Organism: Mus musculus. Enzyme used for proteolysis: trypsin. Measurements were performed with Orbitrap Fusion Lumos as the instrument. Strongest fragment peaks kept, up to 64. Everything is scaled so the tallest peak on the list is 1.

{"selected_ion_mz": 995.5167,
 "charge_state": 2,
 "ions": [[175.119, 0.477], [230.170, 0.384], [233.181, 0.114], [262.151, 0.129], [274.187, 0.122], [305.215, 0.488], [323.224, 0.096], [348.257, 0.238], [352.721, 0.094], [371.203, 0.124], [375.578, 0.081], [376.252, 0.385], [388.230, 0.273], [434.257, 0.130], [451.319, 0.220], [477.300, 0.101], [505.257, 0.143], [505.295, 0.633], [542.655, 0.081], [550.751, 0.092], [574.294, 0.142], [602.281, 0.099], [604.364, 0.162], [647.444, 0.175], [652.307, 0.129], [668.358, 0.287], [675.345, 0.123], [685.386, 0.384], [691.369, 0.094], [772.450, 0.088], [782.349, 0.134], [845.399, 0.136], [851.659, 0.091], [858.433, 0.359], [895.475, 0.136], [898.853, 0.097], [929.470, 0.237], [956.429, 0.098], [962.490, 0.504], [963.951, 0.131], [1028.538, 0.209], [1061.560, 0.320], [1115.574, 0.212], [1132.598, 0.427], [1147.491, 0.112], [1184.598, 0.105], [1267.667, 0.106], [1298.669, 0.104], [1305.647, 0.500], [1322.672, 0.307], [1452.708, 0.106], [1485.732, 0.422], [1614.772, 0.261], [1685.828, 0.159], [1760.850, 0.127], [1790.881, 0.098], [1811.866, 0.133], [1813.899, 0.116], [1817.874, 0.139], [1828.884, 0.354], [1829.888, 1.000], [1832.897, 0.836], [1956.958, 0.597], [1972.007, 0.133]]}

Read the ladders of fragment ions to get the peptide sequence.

Neutral mass 1989.019 Da (precursor m/z 995.5167, 2+).

The y ladder begins at 19.018 (water plus a proton) and is read from the C-terminus:
y1 175.119: +156.101 = R
y2 274.187: +99.068 = V
y3 388.230: +114.043 = N
y(n) 574.294: +186.064 = a gap that may be W, or A + D, or E + G (this step gives no order)
y(n) 675.345: +101.051 = T
y(n) 962.490: +287.145 = a gap that may be M + R, or T + W (this step gives no order)
y(n) 1061.560: +99.070 = V
y(n) 1132.598: +71.038 = A
y(n) 1322.672: +190.074 = W(+3.99)
y(n) 1485.732: +163.060 = Y
y(n) 1614.772: +129.040 = E
Going from the last y ion to the whole peptide (MH+): 375.25 = A with the terminal +304.21

Reading the b ions from the N-terminus, with a proton (1.007) as the start:
b1 376.252: +375.245 = A with the terminal +304.21
b2 505.295: +129.043 = E
b3 668.358: +163.063 = Y
b4 858.433: +190.075 = W(+3.99)
b5 929.470: +71.037 = A
b6 1028.538: +99.068 = V
b7 1115.574: +87.036 = S

The complement of y 675.345 lies 200.11 from b 1115.574: a gap that may be L/I + S, or T + V (this step gives no order)

These steps get as far as [+304.2071]-AEYW[+3.9949]AVS(200.11 Da)T(186.064 Da)NVR, leaving the gaps open.

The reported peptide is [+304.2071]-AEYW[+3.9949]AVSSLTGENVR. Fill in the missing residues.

- SL: calculated 200.116, observed 200.11
- GE: calculated 186.064, observed 186.064
Its calculated mass is 1989.013 Da, and the precursor gives 1989.019.

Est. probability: 90%
Ions assigned: 175.119 [y1], 274.187 [y2], 305.215 [tag ion], 348.257 [a1], 371.203 [y3-NH3], 376.252 [b1], 388.230 [y3], 477.300 [a2], 505.295 [b2], 574.294 [y5], 668.358 [b3], 675.345 [y6], 858.433 [b4], 929.470 [b5], 962.490 [y9], 1028.538 [b6], 1061.560 [y10], 1115.574 [b7], 1132.598 [y11], 1184.598 [b8-H2O], 1305.647 [y12-NH3], 1322.672 [y12], 1485.732 [y13], 1614.772 [y14]